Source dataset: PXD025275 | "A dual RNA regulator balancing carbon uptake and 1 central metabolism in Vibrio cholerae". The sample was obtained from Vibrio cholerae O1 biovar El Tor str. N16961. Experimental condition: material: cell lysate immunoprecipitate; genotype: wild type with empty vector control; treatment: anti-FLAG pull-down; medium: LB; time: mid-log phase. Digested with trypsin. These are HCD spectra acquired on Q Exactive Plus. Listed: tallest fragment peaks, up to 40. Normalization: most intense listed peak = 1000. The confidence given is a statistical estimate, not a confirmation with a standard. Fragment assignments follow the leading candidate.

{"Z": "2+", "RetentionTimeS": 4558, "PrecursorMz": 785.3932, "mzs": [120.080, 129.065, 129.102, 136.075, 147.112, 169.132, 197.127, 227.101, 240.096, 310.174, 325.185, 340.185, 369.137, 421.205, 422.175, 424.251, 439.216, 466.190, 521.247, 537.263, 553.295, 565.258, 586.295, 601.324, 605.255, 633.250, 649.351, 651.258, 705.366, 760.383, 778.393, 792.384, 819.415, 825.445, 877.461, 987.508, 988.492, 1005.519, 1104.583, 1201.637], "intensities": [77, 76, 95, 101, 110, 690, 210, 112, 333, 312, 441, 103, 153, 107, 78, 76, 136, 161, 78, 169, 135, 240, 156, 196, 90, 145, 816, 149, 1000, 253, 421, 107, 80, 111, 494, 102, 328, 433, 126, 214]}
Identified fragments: y1 +K = 147.112, y2 +Y = 310.174, y3 +E = 439.216, y5 +PI = 649.351, y6 +E = 778.393, y7 +V = 877.461, y8 +Q = 1005.519, y9 +V = 1104.583, y10 +P = 1201.637, y10^2 = 601.324, b2 +[-17.0265]-QQ = 240.096, b3 +E = 369.137, b4 +P = 466.190, b5 +V = 565.258, b7 +QV = 792.384, y1-18 = 129.102, y3-18 = 421.205, y6-18 = 760.383, y8-18 = 987.508, y8-17 = 988.492, a5 = 537.263, int(PV-28) = 169.132, int(PV) = 197.127, int(EP) = 227.101, int(PVQ) = 325.185, int(EPI) = 340.185, int(PVQV) = 424.251, int(PVQVE) = 553.295, immonium Y = 136.075
Sequence: [-17.0265]-QQEPVQVEPIEYK
Probability: 99%
Mods: cyclisation to pyroglutamate on the N-terminus | Explained intensity: 78% | Cleavages seen: 10 of 12 | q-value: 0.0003 | Source protein: Transcriptional activator HlyU (VC_A0562, Q9KM27) | Position in protein: 13-25 | Residues whose order the peaks leave open: Q1-Q2, P9-I10